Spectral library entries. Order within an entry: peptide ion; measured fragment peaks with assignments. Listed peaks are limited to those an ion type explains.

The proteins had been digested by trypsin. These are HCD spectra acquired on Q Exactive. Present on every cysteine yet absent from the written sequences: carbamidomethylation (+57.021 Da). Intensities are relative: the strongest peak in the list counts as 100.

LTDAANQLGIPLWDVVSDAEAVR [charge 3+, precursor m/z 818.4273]
mz:175.1189 int:19.73 y1
mz:183.1490 int:20.45 int(IP-CO)
mz:187.1067 int:3.76 int(VS)
mz:211.1438 int:22.52 int(IP)
mz:215.1385 int:3.88 b2
mz:242.1495 int:3.94 int(QL)
mz:243.1087 int:3.70 int(NQ)
mz:274.1867 int:6.39 y2
mz:288.1175 int:3.23 int(TDA)
mz:302.1128 int:10.99 int(WD)
mz:330.1646 int:3.20 b3
mz:345.2240 int:13.09 y3
mz:397.2225 int:9.89 int(PLW)
mz:401.1843 int:5.36 int(WDV)
mz:472.2403 int:4.60 b5
mz:474.2668 int:8.67 y4
mz:512.2498 int:79.74 int(PLWD)
mz:545.3035 int:27.78 y5
mz:611.3181 int:17.20 int(PLWDV)
mz:660.3305 int:34.06 y6
mz:696.3234 int:3.21 b7-H2O
mz:710.3865 int:7.79 int(PLWDVV)
mz:714.3405 int:10.96 b7
mz:728.8743 int:23.18 y13++
mz:747.3621 int:99.27 y7
mz:809.4212 int:3.88 b8-H2O
mz:810.4028 int:8.05 b8-NH3
mz:827.4243 int:10.28 b8
mz:846.4302 int:100.00 y8
mz:866.4365 int:6.45 b9-H2O
mz:867.4225 int:15.49 b9-NH3
mz:884.4462 int:19.60 b9
mz:945.4980 int:29.03 y9
mz:969.5379 int:4.98 a10
mz:979.5184 int:13.62 b10-H2O
mz:980.5063 int:26.71 b10-NH3
mz:997.5299 int:43.99 b10
mz:1060.5250 int:47.92 y10
mz:1207.6696 int:9.92 b12
mz:1246.6056 int:27.08 y11
mz:1359.6876 int:4.75 y12
mz:1456.7422 int:16.15 y13
Reliability: 0.99